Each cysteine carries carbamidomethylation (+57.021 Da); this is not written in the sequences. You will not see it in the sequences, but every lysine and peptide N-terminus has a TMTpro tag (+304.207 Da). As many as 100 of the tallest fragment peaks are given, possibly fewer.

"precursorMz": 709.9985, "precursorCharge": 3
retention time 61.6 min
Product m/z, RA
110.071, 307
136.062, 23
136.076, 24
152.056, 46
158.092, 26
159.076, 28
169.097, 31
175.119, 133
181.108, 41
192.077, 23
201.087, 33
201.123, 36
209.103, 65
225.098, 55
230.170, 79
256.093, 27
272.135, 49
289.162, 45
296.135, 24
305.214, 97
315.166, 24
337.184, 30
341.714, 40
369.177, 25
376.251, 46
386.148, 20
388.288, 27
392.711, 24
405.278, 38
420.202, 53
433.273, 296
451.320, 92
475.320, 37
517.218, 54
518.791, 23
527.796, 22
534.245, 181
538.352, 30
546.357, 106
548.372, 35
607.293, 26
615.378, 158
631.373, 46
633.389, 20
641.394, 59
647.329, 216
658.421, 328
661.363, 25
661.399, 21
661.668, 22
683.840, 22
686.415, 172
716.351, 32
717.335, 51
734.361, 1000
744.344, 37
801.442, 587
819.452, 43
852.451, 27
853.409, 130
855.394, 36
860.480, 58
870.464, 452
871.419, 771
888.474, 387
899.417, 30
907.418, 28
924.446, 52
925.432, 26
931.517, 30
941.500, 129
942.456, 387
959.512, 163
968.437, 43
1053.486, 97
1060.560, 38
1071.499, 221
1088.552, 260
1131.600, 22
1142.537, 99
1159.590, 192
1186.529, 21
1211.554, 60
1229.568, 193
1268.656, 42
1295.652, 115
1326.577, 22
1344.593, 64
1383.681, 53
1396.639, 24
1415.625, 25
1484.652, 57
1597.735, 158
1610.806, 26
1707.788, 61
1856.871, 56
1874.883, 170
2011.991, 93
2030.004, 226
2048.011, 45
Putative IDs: {"QLS[Phospho]ADSAEAHSLNMNR": "confident"}
Molecular formula: C77[13C]7H140N25[15N]2O33PS
Explained intensity: 71%
Neutral mass: 2126.974 Da
Order not shown by the fragments: none
Ion assignments: imm(H) 110.071; y1-NH3 158.092; internal SA 159.076; y1 175.119; internal AH-CO 181.108; internal AE 201.087; internal SL 201.123; internal AH 209.103; internal HS 225.098; y2-NH3 272.135; y2 289.162; internal AHS 296.135; whole tag 305.214; internal SLN 315.166; a1 405.278; y3 420.202; b1 433.273; y4-NH3 517.218; y4 534.245; b2 546.357; b3-H3PO4 615.378; y5 647.329; b4-H3PO4 686.415; y6-H2O 716.351; y6-NH3 717.335; y6 734.361; b5-H3PO4 801.442; y7-H2O 853.409; y7 871.419; b6-H3PO4 888.474; b5 899.417; y8-H2O 924.446; y8-NH3 925.432; y8 942.456; b7-H3PO4 959.512; b6-H2O 968.437; y9-H2O 1053.486; y9 1071.499; b8-H3PO4 1088.552; y10 1142.537; b9-H3PO4 1159.590; b8 1186.529; y11-H2O 1211.554; y11 1229.568; y12-H2O 1326.577; y12 1344.593; b11-H3PO4 1383.681; y13 1415.625; y14-H3PO4 1484.652; y15-H3PO4 1597.735; b13-H3PO4 1610.806

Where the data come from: Organism(s): Mus musculus. Sample details: material: chondrocytes; extract: phosphopeptide enriched (Fe-NTA); fraction: 10. Proteins were cut into peptides with trypsin. The peptides were measured on Orbitrap Fusion Lumos.